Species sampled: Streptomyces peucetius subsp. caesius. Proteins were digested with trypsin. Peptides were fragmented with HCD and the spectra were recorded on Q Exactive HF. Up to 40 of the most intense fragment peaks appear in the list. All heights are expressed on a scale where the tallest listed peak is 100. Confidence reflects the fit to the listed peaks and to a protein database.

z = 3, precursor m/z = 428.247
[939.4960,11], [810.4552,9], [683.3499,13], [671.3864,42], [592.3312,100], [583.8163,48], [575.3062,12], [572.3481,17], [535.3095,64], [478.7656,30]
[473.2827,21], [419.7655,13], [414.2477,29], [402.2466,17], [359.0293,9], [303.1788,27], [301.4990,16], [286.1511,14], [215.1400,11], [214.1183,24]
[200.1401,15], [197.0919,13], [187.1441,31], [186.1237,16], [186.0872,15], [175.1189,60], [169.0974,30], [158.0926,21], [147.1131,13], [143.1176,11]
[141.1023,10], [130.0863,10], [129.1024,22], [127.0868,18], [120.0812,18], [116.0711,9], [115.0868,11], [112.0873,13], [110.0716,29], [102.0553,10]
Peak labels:
- 175.1189: y1
- 303.1788: y3
- 402.2466: y4
- 473.2827: y5
- 671.3864: y7
- 414.2477: y8^2+
- 478.7656: y9^2+
- 535.3095: y10^2+
- 592.3312: y11^2+
- 214.1183: b2
- 810.4552: b7
- 158.0926: y1-NH3
- 286.1511: y3-NH3
- 939.4960: y9-NH3
- 583.8163: y11-NH3^2+
- 197.0919: b2-NH3
- 186.1237: a2
- 102.0553: immonium E
- 112.0873: immonium R-NH3
Top candidate: VNLERPTAVGAR (0.99)
Elemental formula: C54H95N19O17 | Theoretical neutral mass: 1281.7153 Da | Cleavages seen: 9 of 11 | Protein: Riboflavin synthase (OGH68_05915, A0ABY6I240) | Species: Streptomyces peucetius | Order not shown by the fragments: P6-T7, G10-A11